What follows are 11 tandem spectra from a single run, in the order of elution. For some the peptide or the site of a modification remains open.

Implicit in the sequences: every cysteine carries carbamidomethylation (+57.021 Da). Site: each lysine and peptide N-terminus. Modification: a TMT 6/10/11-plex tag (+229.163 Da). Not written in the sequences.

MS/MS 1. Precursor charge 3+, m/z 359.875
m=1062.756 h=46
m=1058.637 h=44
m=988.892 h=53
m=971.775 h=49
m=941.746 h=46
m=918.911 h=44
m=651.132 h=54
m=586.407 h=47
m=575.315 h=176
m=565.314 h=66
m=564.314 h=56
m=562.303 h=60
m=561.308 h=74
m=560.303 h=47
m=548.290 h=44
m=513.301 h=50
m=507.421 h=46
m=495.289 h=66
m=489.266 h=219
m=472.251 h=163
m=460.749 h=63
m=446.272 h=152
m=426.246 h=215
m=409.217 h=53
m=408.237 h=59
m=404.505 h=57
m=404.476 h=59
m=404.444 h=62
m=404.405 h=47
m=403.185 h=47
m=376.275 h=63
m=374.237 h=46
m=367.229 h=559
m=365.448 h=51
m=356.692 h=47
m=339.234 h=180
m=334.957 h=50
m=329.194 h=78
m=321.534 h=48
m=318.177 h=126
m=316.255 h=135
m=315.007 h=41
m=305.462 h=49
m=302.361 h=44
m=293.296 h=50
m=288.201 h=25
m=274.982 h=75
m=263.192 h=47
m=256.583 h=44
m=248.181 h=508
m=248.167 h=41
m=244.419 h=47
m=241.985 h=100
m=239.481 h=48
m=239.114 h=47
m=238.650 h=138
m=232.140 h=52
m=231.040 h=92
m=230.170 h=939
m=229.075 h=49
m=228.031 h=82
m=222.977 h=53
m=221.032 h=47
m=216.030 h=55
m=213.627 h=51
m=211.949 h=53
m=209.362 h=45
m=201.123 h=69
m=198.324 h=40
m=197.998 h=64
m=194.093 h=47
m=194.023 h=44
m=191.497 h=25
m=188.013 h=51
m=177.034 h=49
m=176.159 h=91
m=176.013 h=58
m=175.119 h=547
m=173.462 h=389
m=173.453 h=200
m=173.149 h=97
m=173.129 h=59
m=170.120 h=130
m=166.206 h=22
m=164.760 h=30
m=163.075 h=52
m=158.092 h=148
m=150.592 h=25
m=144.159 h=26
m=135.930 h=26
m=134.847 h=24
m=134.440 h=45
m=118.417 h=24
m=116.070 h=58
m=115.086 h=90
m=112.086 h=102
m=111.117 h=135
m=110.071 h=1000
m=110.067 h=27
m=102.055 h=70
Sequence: HERPPGR
Match confidence: 0.75
Peak identities:
102.06: imm(E)
110.07: imm(H)
112.09: imm(R-NH3)
158.09: y1-NH3
175.12: y1
213.63: y4^2
230.17: whole tag
232.14: y2
318.18: b3-NH3^2
329.19: y3
339.23: a1
367.23: b1
408.24: y4-H2O
409.22: y4-NH3
426.25: y4

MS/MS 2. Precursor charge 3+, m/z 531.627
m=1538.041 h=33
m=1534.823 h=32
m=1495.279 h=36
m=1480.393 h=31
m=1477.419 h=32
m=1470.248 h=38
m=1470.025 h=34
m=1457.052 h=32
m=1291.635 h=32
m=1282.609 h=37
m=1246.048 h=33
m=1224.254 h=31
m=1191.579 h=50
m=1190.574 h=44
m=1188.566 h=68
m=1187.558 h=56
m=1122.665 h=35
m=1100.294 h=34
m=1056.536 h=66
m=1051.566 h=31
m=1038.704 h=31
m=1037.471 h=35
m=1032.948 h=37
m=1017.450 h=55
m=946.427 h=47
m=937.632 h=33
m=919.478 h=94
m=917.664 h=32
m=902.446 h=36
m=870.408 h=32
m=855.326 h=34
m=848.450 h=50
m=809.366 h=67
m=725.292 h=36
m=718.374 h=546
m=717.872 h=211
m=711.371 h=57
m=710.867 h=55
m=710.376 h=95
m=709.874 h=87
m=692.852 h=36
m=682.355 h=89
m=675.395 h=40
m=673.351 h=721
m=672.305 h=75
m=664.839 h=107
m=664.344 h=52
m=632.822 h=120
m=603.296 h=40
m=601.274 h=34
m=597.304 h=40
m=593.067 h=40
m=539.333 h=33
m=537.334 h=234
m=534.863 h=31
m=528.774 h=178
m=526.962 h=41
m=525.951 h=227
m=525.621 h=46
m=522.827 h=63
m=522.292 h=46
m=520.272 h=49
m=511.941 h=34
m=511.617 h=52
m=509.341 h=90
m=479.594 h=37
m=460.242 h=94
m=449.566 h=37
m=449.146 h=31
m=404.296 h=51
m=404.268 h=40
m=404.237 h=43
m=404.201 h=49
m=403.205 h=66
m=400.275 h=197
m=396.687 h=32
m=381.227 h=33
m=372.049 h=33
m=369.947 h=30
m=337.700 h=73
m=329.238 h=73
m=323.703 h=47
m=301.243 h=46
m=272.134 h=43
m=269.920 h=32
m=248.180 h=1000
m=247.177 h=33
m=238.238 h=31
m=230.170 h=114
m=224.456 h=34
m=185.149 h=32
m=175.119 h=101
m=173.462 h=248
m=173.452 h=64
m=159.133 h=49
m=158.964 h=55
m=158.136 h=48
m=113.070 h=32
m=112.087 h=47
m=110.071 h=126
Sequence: no peptide assigned

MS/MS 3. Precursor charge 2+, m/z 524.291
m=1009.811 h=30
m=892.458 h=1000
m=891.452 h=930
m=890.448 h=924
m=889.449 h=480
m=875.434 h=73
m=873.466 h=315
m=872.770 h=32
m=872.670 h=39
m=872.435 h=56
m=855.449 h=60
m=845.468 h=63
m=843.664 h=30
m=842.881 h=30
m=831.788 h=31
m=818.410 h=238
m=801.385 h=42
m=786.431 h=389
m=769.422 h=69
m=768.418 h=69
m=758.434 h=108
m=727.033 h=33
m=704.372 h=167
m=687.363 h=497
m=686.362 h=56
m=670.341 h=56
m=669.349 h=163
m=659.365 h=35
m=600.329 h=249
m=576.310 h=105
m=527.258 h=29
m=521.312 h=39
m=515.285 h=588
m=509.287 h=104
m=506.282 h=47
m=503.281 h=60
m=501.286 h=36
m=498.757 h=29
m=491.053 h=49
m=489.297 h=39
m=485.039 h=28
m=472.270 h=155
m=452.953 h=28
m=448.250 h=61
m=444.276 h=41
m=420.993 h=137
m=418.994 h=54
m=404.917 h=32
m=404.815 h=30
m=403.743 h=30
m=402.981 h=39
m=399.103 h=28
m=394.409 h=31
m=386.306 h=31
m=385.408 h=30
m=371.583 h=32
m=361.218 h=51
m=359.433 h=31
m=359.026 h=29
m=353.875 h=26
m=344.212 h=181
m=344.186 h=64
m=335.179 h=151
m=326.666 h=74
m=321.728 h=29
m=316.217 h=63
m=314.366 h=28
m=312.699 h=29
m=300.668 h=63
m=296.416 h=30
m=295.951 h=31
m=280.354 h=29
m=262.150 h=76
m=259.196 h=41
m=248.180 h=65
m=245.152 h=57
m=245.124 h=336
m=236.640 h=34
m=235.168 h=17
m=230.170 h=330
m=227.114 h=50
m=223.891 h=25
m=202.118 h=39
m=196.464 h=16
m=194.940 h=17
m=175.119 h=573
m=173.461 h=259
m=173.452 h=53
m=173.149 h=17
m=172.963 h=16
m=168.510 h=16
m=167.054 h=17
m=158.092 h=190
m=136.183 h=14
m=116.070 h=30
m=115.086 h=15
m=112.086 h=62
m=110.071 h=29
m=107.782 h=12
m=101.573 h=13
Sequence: NQQSVSR
Match confidence: 0.85
Theoretical neutral mass: 1046.5672 Da
Peak identities:
112.09: imm(R-NH3)
158.09: y1-NH3
175.12: y1
230.17: whole tag
245.12: y2-NH3
262.15: y2
316.22: a1
344.21: b1
361.22: y3
444.28: a2
448.25: y4
472.27: b2
515.29: prec-H2O^2
576.31: y5
600.33: b3
659.37: a4
669.35: b4-H2O
670.34: b4-NH3
686.36: y6-H2O
687.36: b4
704.37: y6
758.43: a5
768.42: b5-H2O
786.43: b5
845.47: a6
855.45: b6-H2O
873.47: b6

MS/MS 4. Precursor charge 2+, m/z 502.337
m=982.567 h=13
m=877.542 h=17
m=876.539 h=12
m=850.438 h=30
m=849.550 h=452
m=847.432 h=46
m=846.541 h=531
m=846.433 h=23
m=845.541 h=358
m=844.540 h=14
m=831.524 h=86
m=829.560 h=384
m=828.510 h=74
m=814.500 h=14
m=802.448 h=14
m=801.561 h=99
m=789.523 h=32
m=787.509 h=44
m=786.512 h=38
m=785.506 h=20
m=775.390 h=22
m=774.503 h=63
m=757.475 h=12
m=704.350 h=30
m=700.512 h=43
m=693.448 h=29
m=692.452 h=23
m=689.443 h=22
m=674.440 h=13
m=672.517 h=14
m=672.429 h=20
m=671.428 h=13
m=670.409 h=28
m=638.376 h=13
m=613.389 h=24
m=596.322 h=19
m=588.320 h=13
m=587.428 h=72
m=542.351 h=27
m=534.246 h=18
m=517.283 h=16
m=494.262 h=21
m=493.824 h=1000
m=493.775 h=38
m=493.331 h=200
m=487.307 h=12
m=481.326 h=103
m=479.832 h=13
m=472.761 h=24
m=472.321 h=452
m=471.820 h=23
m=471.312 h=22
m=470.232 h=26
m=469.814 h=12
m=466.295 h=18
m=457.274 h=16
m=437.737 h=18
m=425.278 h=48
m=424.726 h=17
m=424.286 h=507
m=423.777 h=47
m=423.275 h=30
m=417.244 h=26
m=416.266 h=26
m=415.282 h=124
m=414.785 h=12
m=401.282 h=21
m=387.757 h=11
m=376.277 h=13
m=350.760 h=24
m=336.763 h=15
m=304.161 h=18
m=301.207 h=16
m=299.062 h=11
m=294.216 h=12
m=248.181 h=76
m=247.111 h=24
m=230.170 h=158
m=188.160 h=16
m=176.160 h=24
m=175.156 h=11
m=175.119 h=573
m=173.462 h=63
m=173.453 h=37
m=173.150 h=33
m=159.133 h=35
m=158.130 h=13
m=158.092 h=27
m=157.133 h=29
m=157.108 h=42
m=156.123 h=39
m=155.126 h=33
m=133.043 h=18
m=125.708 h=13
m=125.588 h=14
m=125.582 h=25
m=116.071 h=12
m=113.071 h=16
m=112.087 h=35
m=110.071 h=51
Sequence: unidentified
A peptide near this m/z would explain some peaks: AAVAAGCR, charge 2, m/z 502.78; its peaks: y1 175.12, b3 471.31, y5 534.25, b4 542.35, b5 613.39, b6 670.41, y7 704.35

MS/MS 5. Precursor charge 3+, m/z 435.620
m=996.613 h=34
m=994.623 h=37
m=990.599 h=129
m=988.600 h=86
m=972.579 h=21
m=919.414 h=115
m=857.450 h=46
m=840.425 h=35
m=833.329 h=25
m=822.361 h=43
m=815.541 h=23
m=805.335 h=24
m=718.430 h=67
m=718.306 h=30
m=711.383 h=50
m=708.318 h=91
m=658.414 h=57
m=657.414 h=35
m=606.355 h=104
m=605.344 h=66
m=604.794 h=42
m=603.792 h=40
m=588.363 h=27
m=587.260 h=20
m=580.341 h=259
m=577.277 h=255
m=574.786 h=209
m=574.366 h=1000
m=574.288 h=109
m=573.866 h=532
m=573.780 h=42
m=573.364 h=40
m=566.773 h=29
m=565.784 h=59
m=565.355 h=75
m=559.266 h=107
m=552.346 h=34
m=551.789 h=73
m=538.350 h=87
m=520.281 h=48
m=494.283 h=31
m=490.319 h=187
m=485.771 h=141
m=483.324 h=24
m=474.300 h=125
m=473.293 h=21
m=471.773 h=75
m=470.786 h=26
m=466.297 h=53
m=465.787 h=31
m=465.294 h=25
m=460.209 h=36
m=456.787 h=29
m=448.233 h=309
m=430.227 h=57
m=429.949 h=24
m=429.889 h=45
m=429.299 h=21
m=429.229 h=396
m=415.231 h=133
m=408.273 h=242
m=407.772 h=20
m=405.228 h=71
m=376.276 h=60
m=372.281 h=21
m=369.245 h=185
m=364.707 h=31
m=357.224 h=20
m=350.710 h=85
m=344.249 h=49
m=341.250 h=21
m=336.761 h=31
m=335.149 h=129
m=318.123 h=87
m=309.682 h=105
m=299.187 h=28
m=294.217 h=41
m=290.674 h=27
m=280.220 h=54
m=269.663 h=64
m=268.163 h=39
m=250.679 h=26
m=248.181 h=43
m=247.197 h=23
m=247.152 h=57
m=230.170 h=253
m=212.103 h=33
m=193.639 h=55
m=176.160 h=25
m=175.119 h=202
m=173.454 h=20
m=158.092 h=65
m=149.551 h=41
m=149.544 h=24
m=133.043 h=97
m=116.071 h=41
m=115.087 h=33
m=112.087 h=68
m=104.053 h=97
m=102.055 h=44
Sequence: no peptide assigned
A peptide near this m/z would explain some peaks: RPNMELCR, charge 3, m/z 435.56; its peaks: y1 175.12, y2 335.15, y3 448.23, b2 483.32, y4 577.28, y5 708.32, y6 822.36, b5 857.45, y7 919.41

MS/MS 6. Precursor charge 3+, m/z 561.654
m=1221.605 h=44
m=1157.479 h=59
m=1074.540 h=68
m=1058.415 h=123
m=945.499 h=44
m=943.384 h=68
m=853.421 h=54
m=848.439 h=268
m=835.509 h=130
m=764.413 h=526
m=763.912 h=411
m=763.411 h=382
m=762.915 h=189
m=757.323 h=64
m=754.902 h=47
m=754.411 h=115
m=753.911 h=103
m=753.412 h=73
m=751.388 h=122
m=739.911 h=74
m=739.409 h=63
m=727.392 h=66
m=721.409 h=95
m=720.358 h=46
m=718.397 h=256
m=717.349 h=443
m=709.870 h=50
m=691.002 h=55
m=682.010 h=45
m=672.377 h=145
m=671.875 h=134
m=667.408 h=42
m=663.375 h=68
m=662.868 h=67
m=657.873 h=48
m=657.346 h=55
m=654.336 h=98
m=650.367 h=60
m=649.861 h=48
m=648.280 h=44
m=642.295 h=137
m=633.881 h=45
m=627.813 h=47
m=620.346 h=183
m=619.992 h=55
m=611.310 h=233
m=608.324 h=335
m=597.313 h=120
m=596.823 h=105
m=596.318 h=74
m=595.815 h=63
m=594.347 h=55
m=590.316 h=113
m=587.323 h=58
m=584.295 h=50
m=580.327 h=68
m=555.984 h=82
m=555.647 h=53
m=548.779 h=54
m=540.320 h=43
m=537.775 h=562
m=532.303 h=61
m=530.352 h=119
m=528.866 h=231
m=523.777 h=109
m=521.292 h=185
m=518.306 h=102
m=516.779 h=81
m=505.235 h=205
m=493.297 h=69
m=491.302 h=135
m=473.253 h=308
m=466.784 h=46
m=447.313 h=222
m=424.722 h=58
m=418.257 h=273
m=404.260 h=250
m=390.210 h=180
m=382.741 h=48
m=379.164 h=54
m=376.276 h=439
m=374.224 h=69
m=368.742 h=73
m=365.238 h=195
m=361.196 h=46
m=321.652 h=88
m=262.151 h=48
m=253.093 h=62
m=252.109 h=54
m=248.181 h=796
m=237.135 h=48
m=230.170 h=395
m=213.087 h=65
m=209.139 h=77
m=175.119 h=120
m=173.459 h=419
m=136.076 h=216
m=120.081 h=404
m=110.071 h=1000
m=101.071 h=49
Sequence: no peptide assigned

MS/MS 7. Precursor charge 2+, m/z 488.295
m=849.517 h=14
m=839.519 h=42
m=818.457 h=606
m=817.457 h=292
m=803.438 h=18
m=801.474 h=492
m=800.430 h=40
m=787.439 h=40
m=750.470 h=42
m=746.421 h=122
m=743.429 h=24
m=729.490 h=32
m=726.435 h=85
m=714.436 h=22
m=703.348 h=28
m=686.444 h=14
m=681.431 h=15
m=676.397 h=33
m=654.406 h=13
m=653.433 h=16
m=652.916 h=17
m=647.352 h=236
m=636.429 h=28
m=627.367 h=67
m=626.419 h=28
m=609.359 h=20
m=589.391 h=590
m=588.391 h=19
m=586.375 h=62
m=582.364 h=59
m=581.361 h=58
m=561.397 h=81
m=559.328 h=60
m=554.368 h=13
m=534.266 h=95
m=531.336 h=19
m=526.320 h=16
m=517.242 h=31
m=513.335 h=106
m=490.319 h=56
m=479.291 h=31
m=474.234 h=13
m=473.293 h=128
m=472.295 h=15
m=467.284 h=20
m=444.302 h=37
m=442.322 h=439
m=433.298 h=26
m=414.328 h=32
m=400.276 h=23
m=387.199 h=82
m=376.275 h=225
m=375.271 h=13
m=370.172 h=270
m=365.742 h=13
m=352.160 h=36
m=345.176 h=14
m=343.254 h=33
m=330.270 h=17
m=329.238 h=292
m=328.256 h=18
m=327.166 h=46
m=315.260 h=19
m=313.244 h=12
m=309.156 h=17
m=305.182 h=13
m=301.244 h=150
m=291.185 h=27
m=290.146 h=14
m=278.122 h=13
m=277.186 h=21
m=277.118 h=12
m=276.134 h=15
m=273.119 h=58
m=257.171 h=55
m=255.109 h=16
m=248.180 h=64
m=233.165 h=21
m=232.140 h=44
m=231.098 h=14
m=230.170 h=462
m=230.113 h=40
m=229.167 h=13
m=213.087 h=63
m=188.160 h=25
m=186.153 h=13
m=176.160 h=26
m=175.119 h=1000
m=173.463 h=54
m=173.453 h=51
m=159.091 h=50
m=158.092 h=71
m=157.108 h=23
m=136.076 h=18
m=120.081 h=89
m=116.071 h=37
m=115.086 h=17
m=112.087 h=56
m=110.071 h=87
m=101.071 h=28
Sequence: unidentified

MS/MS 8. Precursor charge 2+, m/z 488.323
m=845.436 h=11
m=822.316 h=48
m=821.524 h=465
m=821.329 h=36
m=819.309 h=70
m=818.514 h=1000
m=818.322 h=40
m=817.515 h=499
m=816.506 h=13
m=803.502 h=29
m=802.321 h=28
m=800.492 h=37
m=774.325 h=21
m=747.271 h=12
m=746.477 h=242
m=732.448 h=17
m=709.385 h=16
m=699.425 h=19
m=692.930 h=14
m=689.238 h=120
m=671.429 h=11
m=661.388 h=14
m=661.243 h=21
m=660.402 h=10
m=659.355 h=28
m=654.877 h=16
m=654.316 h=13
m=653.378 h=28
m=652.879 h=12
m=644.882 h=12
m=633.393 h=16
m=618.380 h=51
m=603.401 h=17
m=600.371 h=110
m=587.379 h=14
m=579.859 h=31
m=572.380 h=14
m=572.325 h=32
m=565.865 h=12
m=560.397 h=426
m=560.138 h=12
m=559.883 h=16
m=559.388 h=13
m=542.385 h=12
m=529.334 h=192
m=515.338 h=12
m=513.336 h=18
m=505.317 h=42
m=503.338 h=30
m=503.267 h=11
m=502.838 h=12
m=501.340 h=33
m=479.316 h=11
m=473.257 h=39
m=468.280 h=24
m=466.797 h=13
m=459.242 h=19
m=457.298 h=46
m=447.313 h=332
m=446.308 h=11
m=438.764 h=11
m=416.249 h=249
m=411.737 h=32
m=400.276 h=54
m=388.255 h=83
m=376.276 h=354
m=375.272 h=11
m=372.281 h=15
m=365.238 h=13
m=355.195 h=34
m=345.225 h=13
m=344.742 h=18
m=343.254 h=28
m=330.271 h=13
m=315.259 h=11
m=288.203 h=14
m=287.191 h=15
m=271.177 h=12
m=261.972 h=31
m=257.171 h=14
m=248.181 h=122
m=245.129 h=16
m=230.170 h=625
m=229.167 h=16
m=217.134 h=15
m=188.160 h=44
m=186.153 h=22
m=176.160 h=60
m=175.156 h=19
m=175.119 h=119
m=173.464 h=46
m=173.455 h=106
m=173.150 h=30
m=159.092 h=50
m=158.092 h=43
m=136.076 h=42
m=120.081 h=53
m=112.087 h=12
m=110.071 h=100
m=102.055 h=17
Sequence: no confident match

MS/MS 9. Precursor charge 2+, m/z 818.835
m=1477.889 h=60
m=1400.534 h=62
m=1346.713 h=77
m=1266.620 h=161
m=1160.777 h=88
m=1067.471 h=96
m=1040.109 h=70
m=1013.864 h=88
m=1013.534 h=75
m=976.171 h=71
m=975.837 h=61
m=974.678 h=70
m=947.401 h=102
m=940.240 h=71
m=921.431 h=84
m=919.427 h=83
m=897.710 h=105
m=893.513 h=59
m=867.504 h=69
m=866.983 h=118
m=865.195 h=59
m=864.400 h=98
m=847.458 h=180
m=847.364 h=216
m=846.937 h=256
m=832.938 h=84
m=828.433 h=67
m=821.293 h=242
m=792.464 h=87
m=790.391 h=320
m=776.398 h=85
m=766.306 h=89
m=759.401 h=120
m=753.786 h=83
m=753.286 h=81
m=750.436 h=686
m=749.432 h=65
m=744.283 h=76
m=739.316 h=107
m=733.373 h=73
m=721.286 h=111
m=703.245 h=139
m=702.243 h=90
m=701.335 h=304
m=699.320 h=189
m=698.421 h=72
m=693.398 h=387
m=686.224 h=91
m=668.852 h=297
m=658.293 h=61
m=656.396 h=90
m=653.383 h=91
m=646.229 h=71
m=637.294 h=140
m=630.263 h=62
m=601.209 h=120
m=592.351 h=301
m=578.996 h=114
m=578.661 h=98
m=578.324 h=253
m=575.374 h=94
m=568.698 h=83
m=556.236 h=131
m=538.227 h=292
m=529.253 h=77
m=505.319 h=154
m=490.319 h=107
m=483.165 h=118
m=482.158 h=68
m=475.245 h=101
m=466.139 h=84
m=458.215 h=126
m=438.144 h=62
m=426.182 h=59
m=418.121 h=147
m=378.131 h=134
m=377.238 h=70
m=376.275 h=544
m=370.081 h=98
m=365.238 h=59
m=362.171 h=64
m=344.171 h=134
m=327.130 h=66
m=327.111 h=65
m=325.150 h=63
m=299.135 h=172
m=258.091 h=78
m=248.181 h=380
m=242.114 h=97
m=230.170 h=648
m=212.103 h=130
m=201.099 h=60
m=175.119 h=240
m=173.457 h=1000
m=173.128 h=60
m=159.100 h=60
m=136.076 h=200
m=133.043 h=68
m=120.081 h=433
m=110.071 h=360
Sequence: none found

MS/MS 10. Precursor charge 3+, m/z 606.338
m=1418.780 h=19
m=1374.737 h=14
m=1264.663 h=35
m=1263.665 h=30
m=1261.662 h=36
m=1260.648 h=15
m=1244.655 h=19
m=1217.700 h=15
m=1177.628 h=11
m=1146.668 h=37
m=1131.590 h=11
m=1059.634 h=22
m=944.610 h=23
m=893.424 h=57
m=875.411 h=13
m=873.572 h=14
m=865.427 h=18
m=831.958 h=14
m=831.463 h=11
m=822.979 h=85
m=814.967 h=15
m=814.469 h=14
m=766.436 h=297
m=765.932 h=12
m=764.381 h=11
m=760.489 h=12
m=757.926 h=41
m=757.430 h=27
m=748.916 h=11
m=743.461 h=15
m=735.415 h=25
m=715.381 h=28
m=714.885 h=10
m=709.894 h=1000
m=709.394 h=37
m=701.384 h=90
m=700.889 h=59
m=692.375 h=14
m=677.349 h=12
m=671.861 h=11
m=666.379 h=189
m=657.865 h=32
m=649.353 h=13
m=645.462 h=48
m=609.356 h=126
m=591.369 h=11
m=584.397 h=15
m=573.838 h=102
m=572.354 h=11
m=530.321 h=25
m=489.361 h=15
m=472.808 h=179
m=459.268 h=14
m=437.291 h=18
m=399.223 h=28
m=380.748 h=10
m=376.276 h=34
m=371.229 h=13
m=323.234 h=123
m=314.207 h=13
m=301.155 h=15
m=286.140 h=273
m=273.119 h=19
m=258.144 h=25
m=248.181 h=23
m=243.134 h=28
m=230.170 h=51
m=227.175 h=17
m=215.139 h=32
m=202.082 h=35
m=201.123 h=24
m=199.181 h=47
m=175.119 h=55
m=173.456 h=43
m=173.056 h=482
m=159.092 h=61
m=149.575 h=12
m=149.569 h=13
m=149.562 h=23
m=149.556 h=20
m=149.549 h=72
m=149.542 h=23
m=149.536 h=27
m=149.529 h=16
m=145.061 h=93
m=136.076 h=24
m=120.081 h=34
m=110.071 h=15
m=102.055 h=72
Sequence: no peptide assigned

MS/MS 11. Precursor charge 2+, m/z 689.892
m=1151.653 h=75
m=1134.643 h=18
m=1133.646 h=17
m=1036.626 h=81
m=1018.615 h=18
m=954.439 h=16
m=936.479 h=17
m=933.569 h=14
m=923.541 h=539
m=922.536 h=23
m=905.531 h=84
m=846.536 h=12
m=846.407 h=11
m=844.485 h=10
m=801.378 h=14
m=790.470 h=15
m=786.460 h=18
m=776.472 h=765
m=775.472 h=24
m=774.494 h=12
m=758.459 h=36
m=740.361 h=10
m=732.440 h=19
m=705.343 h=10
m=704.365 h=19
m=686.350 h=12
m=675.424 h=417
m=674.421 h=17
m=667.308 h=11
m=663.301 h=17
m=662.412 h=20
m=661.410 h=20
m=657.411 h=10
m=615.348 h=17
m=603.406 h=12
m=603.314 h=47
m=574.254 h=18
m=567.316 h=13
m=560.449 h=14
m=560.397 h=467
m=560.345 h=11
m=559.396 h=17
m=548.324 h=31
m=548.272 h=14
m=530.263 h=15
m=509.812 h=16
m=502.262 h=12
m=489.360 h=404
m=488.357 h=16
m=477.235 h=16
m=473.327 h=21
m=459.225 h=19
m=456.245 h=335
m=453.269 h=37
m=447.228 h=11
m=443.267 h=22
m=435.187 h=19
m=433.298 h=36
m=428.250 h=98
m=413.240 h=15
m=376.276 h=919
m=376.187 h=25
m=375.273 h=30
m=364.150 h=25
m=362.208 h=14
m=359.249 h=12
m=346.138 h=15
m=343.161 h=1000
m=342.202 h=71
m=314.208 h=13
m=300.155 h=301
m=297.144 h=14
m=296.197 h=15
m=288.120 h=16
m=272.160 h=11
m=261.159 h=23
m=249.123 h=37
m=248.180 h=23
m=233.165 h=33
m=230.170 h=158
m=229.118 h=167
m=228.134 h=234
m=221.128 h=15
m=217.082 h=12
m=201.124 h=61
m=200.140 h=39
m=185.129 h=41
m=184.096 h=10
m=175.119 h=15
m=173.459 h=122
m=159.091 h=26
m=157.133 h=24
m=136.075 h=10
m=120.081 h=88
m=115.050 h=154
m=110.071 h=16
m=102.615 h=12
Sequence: no peptide assigned

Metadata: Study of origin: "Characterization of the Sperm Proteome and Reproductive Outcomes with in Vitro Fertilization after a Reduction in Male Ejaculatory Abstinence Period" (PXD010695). Source species: Homo sapiens. Experimental condition: material: sperm from semen; clinical group: normal. For digestion, trypsin was used. Spectra were recorded on Orbitrap Fusion using HCD fragmentation.